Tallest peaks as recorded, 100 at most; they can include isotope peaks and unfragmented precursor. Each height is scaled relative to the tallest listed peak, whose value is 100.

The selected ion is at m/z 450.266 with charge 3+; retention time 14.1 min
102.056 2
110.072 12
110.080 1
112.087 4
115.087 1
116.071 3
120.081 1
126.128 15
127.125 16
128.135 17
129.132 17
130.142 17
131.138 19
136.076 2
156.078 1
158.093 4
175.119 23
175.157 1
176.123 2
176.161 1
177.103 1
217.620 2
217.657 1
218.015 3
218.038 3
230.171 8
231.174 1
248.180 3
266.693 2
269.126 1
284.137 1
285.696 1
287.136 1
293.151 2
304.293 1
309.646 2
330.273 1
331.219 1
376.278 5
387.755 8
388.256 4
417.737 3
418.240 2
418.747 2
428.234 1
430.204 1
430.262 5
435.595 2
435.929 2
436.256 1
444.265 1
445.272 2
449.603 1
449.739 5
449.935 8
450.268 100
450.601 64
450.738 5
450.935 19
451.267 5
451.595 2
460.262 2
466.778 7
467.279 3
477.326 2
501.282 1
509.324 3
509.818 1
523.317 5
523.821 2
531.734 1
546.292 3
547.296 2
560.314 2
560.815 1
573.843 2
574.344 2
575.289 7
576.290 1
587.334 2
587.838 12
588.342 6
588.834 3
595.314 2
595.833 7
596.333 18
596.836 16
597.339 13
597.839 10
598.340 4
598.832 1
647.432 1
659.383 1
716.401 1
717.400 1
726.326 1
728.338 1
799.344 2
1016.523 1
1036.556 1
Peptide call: [TMT6plex]-TEDK[TMT6plex]IER, 0.99
Formula: C52[13C]8H103N13[15N]2O19 | From protein: Family with sequence similarity 120 member C (Fam120c, A0A8I6A052) | Location: 523-529 | Protein's organism: Rattus norvegicus | Measured neutral mass: 1347.776 Da | Order not shown by the fragments: none
Interpreted peaks:
- y1, 175.119
- y4++, 387.755
- y5++, 445.272
- b1, 331.219
- b2, 460.262
- b3, 575.289
- b4++, 466.778
- b5++, 523.317
- b6++, 587.838
- y1-NH3, 158.093
- y2-NH3, 287.136
- y5-H2O++, 436.256
- y6-NH3++, 501.282
- p-H2O+++, 444.265
- p+++, 450.268
- imm(E), 102.056
- imm(R-NH3), 112.087
- intact tag, 230.171
- reporter ion, 126.128
- reporter ion, 127.125
- reporter ion, 128.135
- reporter ion, 129.132
- reporter ion, 130.142
- reporter ion, 131.138
- y1 iso1, 176.123
- intact tag iso1, 231.174
- y4++ iso1, 388.256
- p+++ iso1, 450.601
- p+++ iso2, 450.935
- p+++ iso3, 451.267
- b4++ iso1, 467.279
- b5++ iso1, 523.821
- b3 iso1, 576.290
- b6++ iso1, 588.342

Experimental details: The sample analysed here came from Rattus norvegicus. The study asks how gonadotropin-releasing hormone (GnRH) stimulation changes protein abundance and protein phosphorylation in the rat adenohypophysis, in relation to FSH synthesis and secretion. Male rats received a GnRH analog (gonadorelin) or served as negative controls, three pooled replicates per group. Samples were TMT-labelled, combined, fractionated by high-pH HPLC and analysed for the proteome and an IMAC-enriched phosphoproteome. Sample details: material: adenohypophysis; multiplexed conditions: negative control and GnRH (gonadorelin) treated. Cleaved with trypsin. Note that the data were acquired on Q Exactive HF with HCD fragmentation.